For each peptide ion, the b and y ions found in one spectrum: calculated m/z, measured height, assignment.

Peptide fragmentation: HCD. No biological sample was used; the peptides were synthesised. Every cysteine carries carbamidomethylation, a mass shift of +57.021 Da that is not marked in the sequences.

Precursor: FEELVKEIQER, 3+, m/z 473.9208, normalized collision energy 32
175.119	280	y1
277.118	569	b2
304.162	120	y2
401.725	639	y6^2
406.161	180	b3
432.220	380	y3
451.259	390	y7^2
507.801	290	y8^2
519.245	50	b4
545.304	549	y4
572.322	689	y9^2
618.313	10	b5
636.843	509	y10^2
674.347	999	y5
802.442	839	y6
875.451	20	b7
901.510	290	y7
1014.594	50	y8

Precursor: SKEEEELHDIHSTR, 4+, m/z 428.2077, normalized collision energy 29
175.119	180	y1
216.134	190	b2
250.632	460	y4^2
276.167	90	y2
289.147	110	y7^3
307.174	440	y5^2
326.842	140	y8^3
345.177	120	b3
363.199	639	y3
364.688	180	y6^2
433.217	999	y7^2
449.877	210	b11^3
455.885	30	y11^3
474.219	70	b4
489.759	300	y8^2
500.258	240	y4
541.597	30	y13^3
549.241	340	b9^2
554.281	160	y9^2
603.262	140	b5
613.342	160	y5
618.802	240	y10^2
683.323	60	y11^2
728.369	270	y6
732.305	40	b6

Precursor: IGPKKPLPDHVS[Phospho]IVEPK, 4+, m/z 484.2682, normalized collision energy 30
147.113	120	y1
171.113	210	b2
244.166	999	y2
311.208	40	b6^2
361.882	60	b10^3
367.750	100	b7^2
373.208	90	y3
426.217	50	y7^2
470.906	40	y12^3
472.277	110	y4
494.747	70	y8^2
524.355	80	b5
542.319	360	b10^2
564.302	40	b15^3
585.361	50	y5
588.653	120	y15^3
591.853	40	b11^2
600.787	609	y10^2
607.661	440	y16^3
621.408	280	b6
705.855	120	y12^2
731.895	60	b13^2
734.492	30	b7
752.359	70	y6
769.903	40	y13^2
781.429	100	b14^2
988.486	40	y8

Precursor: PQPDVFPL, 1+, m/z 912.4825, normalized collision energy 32
226.119	999	b2
229.155	400	y2
376.223	210	y3
438.198	250	b4
537.267	300	b5
684.335	350	b6
687.371	240	y6
781.388	30	b7

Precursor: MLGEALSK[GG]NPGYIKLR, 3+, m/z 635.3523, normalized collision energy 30
175.119	60	y1
245.132	220	b2
288.203	40	y2
302.153	80	b3
416.298	90	y3
423.763	140	y7^2
431.196	30	b4
480.785	30	y8^2
502.233	30	b5
529.382	80	y4
601.854	70	y9^2
615.317	20	b6
645.370	300	y10^2
692.445	50	y5
701.912	210	y11^2
737.430	290	y12^2
749.467	60	y6
801.952	100	y13^2
830.462	999	y14^2
846.520	410	y7
887.005	230	y15^2
960.562	180	y8
1058.530	10	b9
1202.700	30	y9
1289.732	60	y10

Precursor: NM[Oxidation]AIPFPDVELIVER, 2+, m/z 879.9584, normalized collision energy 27
262.086	310	b2
333.123	639	b3
446.207	220	b4
535.298	10	y9^2
629.398	10	y5
657.359	20	y11^2
857.509	30	y7
1069.589	90	y9
1216.657	10	y10
1313.710	999	y11
1426.794	30	y12
1497.831	30	y13

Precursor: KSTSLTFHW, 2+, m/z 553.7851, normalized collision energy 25
159.095	214	imm(W)
205.097	285	y1
216.134	143	b2
342.156	500	y2
451.740	999	b8^2
489.224	143	y3
517.298	71	b5
590.272	214	y4
703.356	143	y5
765.414	428	b7
790.388	214	y6
891.436	428	y7
902.473	357	b8
978.468	928	y8

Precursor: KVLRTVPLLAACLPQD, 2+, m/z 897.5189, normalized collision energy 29
262.103	60	y2
359.156	999	y3
454.308	10	b8^2
472.240	80	y4
510.850	50	b9^2
546.369	90	b10^2
581.887	90	b11^2
632.271	10	y5
661.902	120	b12^2
697.472	110	b6
718.445	80	b13^2
766.971	20	b14^2
831.000	30	b15^2
907.609	30	b8
1020.693	80	b9
1091.730	70	b10
1097.566	10	y10
1162.767	80	b11
1322.798	30	b12
1435.882	200	b13